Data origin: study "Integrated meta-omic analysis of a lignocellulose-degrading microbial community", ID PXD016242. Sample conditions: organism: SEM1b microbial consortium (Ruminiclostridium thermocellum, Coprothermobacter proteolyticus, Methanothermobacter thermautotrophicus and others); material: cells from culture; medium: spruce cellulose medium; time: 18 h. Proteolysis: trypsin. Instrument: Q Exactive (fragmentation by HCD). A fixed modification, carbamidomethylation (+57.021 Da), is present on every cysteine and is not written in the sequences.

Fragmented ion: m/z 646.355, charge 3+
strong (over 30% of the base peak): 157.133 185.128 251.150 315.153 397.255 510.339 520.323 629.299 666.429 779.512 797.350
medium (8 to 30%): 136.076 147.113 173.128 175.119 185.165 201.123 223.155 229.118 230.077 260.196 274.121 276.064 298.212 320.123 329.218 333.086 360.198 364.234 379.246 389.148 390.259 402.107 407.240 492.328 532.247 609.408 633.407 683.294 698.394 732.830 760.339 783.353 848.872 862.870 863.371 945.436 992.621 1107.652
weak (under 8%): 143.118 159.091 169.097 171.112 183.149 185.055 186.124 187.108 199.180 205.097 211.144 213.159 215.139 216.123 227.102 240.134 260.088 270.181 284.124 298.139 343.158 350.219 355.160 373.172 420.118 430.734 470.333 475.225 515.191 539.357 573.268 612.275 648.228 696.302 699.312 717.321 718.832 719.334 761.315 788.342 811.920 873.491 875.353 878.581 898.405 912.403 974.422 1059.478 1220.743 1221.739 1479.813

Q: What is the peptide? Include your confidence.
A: ALLCDGSLDNVLGVIHIK [99%]

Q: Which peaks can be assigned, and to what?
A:
| m/z | ion |
|---|---|
| 147.113 | y1 |
| 157.133 | a2 |
| 185.128 | b2 |
| 260.088 | int(DGS) |
| 260.196 | y2 |
| 270.181 | int(VLG) |
| 298.212 | b3 |
| 333.086 | int(CDG) |
| 343.158 | int(LDN) |
| 350.219 | int(VIH) |
| 364.234 | int(IHI) |
| 373.172 | int(DGSL) |
| 379.246 | y3-H2O |
| 389.148 | int(LCD) |
| 390.259 | y7^2+ |
| 397.255 | y3 |
| 407.240 | int(GVIH) |
| 420.118 | int(CDGS) |
| 492.328 | y4-H2O |
| 510.339 | y4 |
| 573.268 | b5 |
| 609.408 | y5 |
| 612.275 | b6-H2O |
| 666.429 | y6 |
| 699.312 | b7-H2O |
| 717.321 | b7 |
| 779.512 | y7 |
| 811.920 | y15-NH3^2+ |
| 878.581 | y8 |
| 945.436 | b9 |
| 992.621 | y9 |
| 1059.478 | b10 |
| 1107.652 | y10 |
| 1220.743 | y11 |
| 1221.739 | y11 iso1 |
| 1479.813 | y14 |

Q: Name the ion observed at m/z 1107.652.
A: m/z 1107.652 is labelled y10, which refers to the last 10 residues (DNVLGVIHIK), charge 1+.

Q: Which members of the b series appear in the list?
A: b2, b3, b5, b7, b9 and b10.

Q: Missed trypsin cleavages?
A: Zero missed sites.